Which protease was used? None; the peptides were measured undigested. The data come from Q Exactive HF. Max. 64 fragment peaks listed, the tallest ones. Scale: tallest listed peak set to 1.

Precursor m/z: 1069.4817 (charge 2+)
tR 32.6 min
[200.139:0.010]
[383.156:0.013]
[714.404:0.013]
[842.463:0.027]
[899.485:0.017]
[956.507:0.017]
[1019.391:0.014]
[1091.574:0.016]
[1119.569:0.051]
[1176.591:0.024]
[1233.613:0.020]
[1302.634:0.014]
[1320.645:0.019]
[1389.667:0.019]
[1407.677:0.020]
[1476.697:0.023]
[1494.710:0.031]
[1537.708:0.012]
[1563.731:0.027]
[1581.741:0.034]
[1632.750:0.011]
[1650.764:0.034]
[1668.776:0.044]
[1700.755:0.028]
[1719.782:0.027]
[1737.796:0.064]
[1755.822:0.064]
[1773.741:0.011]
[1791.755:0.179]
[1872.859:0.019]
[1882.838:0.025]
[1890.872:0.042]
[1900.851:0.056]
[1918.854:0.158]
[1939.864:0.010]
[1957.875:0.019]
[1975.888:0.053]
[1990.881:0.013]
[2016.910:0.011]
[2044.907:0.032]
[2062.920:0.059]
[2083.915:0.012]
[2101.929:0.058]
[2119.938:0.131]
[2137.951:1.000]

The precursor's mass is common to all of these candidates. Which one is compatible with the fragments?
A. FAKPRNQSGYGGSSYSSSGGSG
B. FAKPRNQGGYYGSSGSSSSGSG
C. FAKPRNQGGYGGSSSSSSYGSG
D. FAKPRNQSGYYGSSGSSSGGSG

C
Ion matches (b and y): 7 for A, 11 for B, 19 for C and 7 for D.

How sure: 99%
Annotation: 383.16 y4, 1019.39 y12, 1791.76 y19, 1990.88 y21, 714.40 b6, 842.46 b7, 899.49 b8, 956.51 b9, 1119.57 b10, 1176.59 b11, 1233.61 b12, 1320.65 b13, 1407.68 b14, 1494.71 b15, 1581.74 b16, 1668.78 b17, 1918.85 b19, 1975.89 b20, 2062.92 b21, 1773.74 y19-H2O, 1302.63 b13-H2O, 1389.67 b14-H2O, 1476.70 b15-H2O, 1563.73 b16-H2O, 1650.76 b17-H2O, 1737.80 b18-H2O, 1900.85 b19-H2O, 1957.88 b20-H2O, 2044.91 b21-H2O, 1091.57 a10, 1890.87 a19, 2137.95 prec, 200.14 int(AK)